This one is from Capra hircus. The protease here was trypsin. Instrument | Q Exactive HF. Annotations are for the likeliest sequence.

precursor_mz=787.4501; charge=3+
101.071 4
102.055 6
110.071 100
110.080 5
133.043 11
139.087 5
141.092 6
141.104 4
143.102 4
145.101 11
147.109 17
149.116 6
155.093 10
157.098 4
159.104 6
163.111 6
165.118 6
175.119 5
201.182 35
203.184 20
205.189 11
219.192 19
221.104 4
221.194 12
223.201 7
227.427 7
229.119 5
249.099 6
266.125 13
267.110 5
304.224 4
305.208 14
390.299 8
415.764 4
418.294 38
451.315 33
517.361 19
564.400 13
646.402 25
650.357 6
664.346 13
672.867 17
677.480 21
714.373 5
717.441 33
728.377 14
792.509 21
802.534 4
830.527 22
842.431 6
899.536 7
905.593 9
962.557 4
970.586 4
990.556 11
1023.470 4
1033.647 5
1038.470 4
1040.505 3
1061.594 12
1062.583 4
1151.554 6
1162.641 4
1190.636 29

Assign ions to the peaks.
451.315: y1+ +K[+304.2054]; 564.400: y2+ +I; 677.480: y3+ +L; 792.509: y4+ +N[+0.9840]; 905.593: y5+ +I; 1033.647: y6+ +Q; 418.294: b1+ +[+304.2054]-L; 517.361: b2+ +V; 646.402: b3+ +E; 717.441: b4+ +A; 830.527: b5+ +L; 990.556: b6+ +C[+57.0215]; 1061.594: b7+ +A; 1190.636: b8+ +E; 664.346: b9++ +H; 728.377: b10++ +Q; 842.431: b12++ +IN[+0.9840]; 390.299: a1+; 802.534: a5+; 962.557: a6+; 1162.641: a8+; 229.119: internal VE; 266.125: internal HQ; 101.071: imm(Q); 102.055: imm(E); 110.071: imm(H); 133.043: imm(C(cam)); 305.208: whole tag

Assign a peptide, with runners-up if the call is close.
[+304.2054]-LVEALC[+57.0215]AEHQIN[+0.9840]LIK[+304.2054]
Conf.: high

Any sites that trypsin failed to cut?
No site was missed.

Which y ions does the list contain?
y1, y2, y3, y4, y5 and y6.